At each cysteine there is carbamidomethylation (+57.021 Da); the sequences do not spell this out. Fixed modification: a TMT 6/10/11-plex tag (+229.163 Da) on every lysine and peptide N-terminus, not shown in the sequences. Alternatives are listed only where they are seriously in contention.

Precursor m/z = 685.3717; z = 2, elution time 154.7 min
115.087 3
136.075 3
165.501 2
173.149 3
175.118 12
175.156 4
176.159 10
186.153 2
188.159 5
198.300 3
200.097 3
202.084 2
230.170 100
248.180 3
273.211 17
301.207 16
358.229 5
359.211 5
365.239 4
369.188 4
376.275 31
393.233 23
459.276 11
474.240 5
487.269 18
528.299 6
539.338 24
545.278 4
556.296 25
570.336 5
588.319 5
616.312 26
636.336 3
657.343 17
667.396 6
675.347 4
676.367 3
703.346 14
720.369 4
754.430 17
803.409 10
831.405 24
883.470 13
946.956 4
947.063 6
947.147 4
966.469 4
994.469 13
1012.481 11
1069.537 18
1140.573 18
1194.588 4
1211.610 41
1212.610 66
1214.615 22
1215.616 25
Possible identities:
#1 AGEESQYK [99%]
Modifications: only the fixed ones | Formula: C54[13C]8H98N12[15N]2O20 | Calculated monoisotopic mass: 1368.7291 Da | Intensity explained: 52% | Neutral mass: 1368.729 Da
Peak labels: Y immonium = 136.08; tag ion = 230.17; a1+ = 273.21; b1+ = 301.21; b2+ = 358.23; y1+ = 376.28; a3+ = 459.28; b3+ = 487.27; y2+ = 539.34; a4+ = 588.32; b4+ = 616.31; y3+ = 667.40; a5+ = 675.35; precursor-H2O++ = 676.37; b5+ = 703.35; y4+ = 754.43; a6+ = 803.41; b6+ = 831.41; y5+ = 883.47; a7+ = 966.47; b7+ = 994.47; y7+ = 1069.54

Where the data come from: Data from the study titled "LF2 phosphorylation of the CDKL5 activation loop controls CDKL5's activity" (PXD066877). Species of origin: Chlamydomonas reinhardtii. Experimental condition: method: TMT 6-plex, Q Exactive Plus. Proteolytic enzyme: trypsin. The peptide ions were fragmented by HCD.